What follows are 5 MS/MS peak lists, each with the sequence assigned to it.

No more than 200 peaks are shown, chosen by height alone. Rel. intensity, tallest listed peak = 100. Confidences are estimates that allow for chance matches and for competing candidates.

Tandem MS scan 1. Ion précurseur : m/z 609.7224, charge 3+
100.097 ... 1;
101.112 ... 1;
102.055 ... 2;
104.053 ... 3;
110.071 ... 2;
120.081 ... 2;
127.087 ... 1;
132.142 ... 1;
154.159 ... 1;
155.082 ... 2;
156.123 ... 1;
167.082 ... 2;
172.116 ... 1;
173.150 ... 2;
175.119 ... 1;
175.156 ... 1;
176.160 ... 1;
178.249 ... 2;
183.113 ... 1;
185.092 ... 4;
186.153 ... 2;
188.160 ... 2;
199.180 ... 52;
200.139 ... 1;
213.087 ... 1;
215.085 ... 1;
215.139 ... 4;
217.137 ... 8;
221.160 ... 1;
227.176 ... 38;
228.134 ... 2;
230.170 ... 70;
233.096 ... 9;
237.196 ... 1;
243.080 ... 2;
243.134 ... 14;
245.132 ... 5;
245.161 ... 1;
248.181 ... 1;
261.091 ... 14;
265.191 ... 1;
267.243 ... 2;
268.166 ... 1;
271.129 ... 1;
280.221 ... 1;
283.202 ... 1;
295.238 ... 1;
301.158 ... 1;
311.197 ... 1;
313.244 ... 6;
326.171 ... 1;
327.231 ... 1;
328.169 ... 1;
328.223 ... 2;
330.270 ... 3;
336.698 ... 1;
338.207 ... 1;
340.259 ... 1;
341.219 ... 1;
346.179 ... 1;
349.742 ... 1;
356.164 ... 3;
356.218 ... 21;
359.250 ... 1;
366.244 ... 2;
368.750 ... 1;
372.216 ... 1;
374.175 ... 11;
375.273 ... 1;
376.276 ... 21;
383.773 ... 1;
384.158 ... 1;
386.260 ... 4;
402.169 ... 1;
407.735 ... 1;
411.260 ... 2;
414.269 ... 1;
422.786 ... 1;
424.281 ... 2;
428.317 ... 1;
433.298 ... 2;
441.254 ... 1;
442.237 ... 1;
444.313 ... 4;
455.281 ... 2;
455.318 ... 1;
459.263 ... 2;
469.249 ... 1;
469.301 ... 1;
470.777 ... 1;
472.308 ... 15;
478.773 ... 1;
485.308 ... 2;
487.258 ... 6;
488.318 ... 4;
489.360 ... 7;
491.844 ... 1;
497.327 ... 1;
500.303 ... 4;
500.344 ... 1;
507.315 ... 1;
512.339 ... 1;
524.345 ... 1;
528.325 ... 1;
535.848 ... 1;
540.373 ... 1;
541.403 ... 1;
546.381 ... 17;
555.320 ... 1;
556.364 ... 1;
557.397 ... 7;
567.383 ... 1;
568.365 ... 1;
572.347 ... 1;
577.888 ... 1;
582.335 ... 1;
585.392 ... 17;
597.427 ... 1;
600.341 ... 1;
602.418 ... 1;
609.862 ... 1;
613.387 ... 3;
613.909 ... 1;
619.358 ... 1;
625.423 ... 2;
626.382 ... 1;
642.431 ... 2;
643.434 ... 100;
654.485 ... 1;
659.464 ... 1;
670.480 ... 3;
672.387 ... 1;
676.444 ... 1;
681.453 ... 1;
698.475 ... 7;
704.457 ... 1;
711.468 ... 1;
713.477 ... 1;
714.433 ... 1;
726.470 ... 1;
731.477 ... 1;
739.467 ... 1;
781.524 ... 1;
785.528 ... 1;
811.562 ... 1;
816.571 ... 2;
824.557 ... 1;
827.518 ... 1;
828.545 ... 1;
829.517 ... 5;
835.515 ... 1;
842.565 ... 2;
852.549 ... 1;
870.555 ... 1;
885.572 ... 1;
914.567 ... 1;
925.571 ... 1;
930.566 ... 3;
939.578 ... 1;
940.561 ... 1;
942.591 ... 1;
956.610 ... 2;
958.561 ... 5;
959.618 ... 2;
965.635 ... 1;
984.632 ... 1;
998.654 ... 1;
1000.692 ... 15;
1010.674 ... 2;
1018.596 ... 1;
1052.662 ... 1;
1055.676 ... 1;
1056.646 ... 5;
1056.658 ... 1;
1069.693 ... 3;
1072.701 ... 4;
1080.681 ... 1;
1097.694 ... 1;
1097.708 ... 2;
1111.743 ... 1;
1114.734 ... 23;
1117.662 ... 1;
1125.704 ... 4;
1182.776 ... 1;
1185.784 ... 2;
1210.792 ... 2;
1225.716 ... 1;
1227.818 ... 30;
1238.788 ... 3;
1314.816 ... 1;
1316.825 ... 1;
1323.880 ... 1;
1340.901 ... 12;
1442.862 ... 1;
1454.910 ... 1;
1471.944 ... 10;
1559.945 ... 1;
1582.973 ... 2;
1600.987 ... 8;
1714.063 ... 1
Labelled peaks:
376.276: y1+ +K[TMT6plex]
489.360: y2+ +L
546.381: y3+ +G
643.434: y4+ +P
1000.692: y5+ +K[TMT6plex]
1114.734: y6+ +N
1227.818: y7+ +L
1340.901: y8+ +I
1471.944: y9+ +M
1600.987: y10+ +E
1714.063: y11+ +L
227.176: b2+ +LL
356.218: b3+ +E
487.258: b4+ +M
600.341: b5+ +I
359.250: y1-NH3+
625.423: y4-H2O+
1097.708: y6-NH3+
1210.792: y7-NH3+
1323.880: y8-NH3+
1454.910: y9-NH3+
1582.973: y10-H2O+
338.207: b3-H2O+
469.249: b4-H2O+
582.335: b5-H2O+
199.180: a2+
328.223: a3+
459.263: a4+
572.347: a5+
127.087: internal-PG-CO
155.082: internal-PG
200.139: internal-LN-CO
215.139: internal-LE-CO
217.137: internal-MI-CO
228.134: internal-LN
233.096: internal-EM-CO
243.080: internal-EM-H2O
243.134: internal-LE
245.132: internal-MI
261.091: internal-EM
268.166: internal-PGL
341.219: internal-ILN
356.164: internal-LEM-H2O
374.175: internal-LEM
444.313: internal-NK[TMT6plex]-CO
455.318: internal-K[TMT6plex]P
472.308: internal-NK[TMT6plex]
512.339: internal-K[TMT6plex]PG
585.392: internal-LNK[TMT6plex]
626.382: internal-NK[TMT6plex]PG
698.475: internal-ILNK[TMT6plex]
102.055: immonium E
104.053: immonium M
230.170: tag ion
Rank 1: LLEMILNK[TMT6plex]PGLK[TMT6plex]
Estimated confidence: 0.99
Competing matches: none found
Monoisotopic mass: 1826.1469 Da
Error: -0.8 ppm
Residues the ladder does not order: none

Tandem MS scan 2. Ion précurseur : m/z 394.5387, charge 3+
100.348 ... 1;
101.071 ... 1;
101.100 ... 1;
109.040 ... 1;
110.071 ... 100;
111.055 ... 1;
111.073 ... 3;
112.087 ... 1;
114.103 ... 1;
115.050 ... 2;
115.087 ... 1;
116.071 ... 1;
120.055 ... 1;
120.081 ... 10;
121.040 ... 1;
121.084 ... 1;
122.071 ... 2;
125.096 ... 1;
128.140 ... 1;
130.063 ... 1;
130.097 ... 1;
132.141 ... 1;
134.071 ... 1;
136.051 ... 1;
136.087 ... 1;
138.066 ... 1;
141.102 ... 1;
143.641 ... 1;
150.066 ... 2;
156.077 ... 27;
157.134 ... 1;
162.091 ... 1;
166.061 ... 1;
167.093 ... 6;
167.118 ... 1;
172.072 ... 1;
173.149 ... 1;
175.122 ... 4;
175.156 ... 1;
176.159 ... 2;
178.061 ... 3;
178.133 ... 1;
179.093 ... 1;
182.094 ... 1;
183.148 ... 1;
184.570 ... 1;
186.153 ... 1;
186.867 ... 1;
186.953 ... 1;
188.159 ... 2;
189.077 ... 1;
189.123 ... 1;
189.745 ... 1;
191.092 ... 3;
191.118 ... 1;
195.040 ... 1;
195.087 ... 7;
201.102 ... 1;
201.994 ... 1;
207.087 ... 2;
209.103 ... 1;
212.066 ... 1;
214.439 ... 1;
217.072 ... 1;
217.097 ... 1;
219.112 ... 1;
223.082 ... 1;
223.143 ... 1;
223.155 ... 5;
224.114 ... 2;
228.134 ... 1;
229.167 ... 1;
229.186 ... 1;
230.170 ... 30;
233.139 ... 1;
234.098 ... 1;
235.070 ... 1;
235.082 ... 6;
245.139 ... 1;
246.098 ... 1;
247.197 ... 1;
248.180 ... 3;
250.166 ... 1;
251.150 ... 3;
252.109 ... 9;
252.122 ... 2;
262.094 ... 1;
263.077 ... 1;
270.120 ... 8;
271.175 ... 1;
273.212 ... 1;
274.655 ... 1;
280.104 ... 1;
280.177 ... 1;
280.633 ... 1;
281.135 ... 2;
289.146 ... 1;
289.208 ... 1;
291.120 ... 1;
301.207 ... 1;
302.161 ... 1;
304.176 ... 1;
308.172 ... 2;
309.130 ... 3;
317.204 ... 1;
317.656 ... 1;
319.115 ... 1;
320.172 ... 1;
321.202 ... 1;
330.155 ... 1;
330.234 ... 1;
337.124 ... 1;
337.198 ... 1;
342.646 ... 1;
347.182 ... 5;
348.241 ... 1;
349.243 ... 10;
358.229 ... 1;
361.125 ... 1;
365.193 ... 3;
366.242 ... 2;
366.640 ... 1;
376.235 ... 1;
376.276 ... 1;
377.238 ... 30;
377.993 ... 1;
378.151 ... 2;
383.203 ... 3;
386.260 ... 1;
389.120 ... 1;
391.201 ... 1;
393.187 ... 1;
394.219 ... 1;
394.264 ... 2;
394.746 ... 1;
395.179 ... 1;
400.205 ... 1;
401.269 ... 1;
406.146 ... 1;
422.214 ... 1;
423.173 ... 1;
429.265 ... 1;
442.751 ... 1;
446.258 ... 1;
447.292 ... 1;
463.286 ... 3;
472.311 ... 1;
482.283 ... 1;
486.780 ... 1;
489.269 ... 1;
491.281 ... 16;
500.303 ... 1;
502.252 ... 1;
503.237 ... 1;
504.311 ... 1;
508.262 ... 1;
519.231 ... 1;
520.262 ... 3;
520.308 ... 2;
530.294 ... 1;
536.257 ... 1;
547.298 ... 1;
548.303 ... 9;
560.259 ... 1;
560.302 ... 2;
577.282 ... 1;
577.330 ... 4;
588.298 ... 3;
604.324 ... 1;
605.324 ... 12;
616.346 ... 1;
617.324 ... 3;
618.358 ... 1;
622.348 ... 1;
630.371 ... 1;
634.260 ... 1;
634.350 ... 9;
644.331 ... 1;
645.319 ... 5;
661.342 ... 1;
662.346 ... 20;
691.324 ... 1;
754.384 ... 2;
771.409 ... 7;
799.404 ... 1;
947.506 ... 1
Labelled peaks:
156.077: y1+ +H
270.120: y2+ +N
383.203: y3+ +I
520.262: y4+ +H
577.282: y5+ +G
289.146: y5++
317.656: y6++ +G
691.324: y7+ +G
377.238: b1+ +[TMT6plex]-F
491.281: b2+ +N
548.303: b3+ +G
605.324: b4+ +G
662.346: b5+ +G
799.404: b6+ +H
400.205: b6++
138.066: y1-H2O+
252.109: y2-H2O+
365.193: y3-H2O+
502.252: y4-H2O+
503.237: y4-NH3+
252.122: y4-NH3++
560.259: y5-NH3+
280.633: y5-NH3++
530.294: b3-H2O+
588.298: b4-NH3+
644.331: b5-H2O+
645.319: b5-NH3+
391.201: b6-H2O++
349.243: a1+
463.286: a2+
520.308: a3+
577.330: a4+
634.350: a5+
771.409: a6+
115.050: internal-GG
167.093: internal-GH-CO
172.072: internal-NG
195.087: internal-GH
223.155: internal-HI-CO
228.134: internal-IN
251.150: internal-HI
308.172: internal-GHI
309.130: internal-GGGH
422.214: internal-GHIN
110.071: immonium H
120.081: immonium F
230.170: tag ion
128.140: reporter
111.073: immonium H isotope
121.084: immonium F isotope
Rank 1: [TMT6plex]-FNGGGHINH
Estimated confidence: 0.99
Competing matches: none found
Monoisotopic mass: 1180.5940 Da
Error: +0.2 ppm
Residues the ladder does not order: none

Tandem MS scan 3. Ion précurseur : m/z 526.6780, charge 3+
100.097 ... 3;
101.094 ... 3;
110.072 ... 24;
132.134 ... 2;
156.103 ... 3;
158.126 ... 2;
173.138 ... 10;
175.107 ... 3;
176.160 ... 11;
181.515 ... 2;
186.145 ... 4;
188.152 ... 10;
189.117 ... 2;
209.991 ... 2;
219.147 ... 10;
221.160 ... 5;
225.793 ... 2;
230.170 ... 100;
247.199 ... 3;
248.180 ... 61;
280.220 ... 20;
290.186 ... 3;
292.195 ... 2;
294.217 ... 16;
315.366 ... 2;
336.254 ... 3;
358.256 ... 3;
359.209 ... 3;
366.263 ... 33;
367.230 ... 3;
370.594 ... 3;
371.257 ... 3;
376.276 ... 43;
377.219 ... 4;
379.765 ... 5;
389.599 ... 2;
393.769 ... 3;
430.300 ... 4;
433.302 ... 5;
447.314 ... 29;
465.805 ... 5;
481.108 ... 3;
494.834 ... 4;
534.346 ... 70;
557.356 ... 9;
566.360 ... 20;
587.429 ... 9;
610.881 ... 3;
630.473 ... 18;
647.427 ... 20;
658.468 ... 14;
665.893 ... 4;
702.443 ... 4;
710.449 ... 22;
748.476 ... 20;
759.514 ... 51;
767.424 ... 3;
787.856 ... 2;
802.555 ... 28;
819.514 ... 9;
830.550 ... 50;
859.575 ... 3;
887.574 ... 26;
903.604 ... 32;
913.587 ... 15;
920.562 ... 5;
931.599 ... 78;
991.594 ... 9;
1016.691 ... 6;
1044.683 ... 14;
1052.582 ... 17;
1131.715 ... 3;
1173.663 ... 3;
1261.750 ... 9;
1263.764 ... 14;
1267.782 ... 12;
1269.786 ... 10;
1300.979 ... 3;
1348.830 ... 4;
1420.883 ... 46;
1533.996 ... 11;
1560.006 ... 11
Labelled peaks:
376.276: y1+ +K[TMT6plex]
447.314: y2+ +A
534.346: y3+ +S
647.427: y4+ +I
748.476: y5+ +T
819.514: y6+ +A
920.562: y7+ +T
991.594: y8+ +A
587.429: b1+ +[TMT6plex]-K[TMT6plex]
294.217: b1++
658.468: b2+ +A
759.514: b3+ +T
830.550: b4+ +A
931.599: b5+ +T
1044.683: b6+ +I
1131.715: b7+ +S
566.360: b7++
371.257: b3-H2O++
913.587: b5-H2O+
557.356: b7-H2O++
630.473: a2+
802.555: a4+
903.604: a5+
1016.691: a6+
230.170: tag ion
Rank 1: [TMT6plex]-K[TMT6plex]ATATISAK[TMT6plex]
Estimated confidence: 0.99
Competing matches: none found
Monoisotopic mass: 1577.0121 Da
Error: +0.1 ppm
Residues the ladder does not order: none

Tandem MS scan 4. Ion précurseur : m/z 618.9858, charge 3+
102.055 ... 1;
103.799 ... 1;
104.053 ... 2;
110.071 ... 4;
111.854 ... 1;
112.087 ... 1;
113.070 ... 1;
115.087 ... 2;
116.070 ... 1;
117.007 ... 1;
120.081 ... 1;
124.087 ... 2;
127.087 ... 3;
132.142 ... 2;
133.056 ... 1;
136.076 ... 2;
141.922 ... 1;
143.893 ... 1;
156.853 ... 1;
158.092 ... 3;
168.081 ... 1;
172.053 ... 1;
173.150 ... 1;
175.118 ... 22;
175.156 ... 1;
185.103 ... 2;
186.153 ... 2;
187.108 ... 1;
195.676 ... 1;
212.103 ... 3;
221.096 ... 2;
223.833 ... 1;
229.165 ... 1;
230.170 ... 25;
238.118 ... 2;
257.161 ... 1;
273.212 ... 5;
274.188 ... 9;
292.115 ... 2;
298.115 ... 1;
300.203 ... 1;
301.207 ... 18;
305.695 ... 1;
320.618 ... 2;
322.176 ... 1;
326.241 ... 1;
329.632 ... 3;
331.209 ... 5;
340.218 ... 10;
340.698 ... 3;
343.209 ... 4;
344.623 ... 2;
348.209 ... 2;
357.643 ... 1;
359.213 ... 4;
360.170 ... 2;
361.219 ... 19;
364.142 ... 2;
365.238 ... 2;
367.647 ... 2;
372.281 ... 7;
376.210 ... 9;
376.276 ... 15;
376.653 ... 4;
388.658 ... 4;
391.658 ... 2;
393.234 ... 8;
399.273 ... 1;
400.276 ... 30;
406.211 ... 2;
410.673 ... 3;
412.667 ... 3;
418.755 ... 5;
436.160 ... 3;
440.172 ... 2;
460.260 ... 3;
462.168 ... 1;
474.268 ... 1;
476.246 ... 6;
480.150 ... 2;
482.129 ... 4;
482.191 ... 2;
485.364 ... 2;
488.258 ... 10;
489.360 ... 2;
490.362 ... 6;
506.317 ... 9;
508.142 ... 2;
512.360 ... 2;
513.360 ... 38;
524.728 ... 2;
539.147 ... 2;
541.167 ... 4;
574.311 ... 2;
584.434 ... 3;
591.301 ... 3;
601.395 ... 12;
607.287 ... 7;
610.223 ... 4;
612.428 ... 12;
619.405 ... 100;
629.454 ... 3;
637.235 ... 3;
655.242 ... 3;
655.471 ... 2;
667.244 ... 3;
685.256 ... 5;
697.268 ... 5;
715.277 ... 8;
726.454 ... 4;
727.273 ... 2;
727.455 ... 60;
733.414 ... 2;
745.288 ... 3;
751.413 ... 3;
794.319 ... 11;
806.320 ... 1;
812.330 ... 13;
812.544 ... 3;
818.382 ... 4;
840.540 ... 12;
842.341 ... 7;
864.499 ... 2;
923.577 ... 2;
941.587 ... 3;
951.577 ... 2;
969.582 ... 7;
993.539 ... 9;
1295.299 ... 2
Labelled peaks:
175.118: y1+ +R
274.188: y2+ +V
361.219: y3+ +S
476.246: y4+ +D
607.287: y5+ +M
301.207: b1+ +[TMT6plex]-A
400.276: b2+ +V
513.360: b3+ +L
612.428: b4+ +V
751.413: b5+ +D[Cation:Al]
864.499: b6+ +L
993.539: b7+ +E
158.092: y1-NH3+
257.161: y2-NH3+
343.209: y3-H2O+
273.212: a1+
372.281: a2+
485.364: a3+
584.434: a4+
102.055: immonium E
104.053: immonium M
112.087: immonium R-NH3
230.170: tag ion
Rank 1: [TMT6plex]-AVLVDLEPGTMDSVR with an aluminium ion in place of three protons (+23.958 Da); the site is not settled
Estimated confidence: 0.90
Competing matches: none found

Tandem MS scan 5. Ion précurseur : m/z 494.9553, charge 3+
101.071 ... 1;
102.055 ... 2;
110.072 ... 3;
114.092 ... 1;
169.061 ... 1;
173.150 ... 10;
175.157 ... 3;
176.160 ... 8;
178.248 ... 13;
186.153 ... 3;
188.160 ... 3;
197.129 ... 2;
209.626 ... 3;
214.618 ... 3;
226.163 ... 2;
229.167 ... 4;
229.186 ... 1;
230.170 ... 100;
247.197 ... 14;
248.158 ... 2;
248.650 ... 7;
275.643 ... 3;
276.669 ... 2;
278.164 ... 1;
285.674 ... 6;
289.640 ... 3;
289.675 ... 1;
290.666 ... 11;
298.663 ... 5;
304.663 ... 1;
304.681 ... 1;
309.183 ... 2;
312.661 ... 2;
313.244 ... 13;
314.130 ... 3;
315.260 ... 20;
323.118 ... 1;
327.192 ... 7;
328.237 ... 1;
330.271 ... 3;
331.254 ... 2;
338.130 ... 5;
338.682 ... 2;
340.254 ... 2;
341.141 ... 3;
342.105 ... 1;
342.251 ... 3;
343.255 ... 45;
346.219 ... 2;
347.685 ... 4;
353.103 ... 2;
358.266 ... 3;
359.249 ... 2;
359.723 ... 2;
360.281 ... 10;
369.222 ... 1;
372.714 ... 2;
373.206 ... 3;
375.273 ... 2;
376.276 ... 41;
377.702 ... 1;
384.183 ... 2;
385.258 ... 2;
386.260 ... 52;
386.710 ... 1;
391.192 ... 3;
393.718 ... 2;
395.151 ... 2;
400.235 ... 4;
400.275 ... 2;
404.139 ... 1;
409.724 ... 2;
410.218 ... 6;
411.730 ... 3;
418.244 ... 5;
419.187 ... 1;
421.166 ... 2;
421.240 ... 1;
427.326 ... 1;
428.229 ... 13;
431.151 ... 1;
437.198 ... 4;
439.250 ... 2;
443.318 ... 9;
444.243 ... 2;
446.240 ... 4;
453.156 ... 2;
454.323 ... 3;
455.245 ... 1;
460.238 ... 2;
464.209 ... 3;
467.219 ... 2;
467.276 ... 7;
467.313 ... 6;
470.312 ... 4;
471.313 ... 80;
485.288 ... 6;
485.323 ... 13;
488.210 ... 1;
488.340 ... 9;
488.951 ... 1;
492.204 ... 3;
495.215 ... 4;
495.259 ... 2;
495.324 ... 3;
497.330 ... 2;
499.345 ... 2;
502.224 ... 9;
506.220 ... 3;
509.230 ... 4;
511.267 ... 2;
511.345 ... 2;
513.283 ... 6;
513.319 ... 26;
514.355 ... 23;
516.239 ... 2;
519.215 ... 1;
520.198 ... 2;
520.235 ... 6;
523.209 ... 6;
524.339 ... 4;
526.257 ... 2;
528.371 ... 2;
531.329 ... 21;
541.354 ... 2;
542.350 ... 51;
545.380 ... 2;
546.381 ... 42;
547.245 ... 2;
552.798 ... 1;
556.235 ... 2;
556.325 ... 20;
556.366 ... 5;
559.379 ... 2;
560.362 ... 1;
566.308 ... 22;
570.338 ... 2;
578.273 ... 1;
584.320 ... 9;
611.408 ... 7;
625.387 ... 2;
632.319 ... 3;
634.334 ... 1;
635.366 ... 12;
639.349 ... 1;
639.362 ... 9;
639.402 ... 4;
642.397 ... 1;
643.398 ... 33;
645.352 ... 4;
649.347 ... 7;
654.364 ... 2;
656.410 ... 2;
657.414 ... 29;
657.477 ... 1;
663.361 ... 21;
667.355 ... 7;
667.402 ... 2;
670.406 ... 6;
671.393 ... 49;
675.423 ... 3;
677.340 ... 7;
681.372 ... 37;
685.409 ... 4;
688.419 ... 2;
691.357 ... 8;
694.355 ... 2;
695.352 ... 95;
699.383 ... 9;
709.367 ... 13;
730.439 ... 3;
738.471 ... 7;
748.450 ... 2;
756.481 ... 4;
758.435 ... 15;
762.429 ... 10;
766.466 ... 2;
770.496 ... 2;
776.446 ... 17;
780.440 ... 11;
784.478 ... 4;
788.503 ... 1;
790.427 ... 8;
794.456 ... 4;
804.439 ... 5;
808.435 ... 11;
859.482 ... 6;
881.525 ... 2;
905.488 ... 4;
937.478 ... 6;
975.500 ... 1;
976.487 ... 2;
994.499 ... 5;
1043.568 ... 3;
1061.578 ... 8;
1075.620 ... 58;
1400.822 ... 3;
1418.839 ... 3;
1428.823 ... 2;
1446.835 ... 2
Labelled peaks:
376.276: y1+ +K[TMT6plex]
546.381: y3+ +GL
675.423: y4+ +E
788.503: y5+ +I
343.255: b1+ +[TMT6plex]-L
471.313: b2+ +Q
542.350: b3+ +A
695.352: b4+ +E[Cation:Al]
808.435: b5+ +I
937.478: b6+ +E
994.499: b7+ +G
358.266: y1-H2O+
359.249: y1-NH3+
528.371: y3-H2O+
657.414: y4-H2O+
770.496: y5-H2O+
524.339: b3-H2O+
677.340: b4-H2O+
790.427: b5-H2O+
976.487: b7-H2O+
315.260: a1+
443.318: a2+
514.355: a3+
667.355: a4+
780.440: a5+
488.951: prec-H2O+++
338.130: internal-AE[Cation:Al]I
353.103: internal-QAE[Cation:Al]
453.156: internal-E[Cation:Al]IEG
101.071: immonium Q
102.055: immonium E
230.170: tag ion
Rank 1: [TMT6plex]-LQAEIEGLK[TMT6plex] with an aluminium ion in place of three protons (+23.958 Da) (unlocalised)
Estimated confidence: 0.90
Competing matches: none found

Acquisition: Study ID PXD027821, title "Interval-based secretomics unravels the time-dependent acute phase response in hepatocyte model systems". Sampled organism(s): Homo sapiens. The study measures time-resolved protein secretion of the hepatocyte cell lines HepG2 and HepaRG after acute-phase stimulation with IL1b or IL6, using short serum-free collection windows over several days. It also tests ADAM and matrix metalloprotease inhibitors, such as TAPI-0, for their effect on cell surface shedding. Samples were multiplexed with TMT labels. The digestion used trypsin. Acquisition instrument: Q Exactive.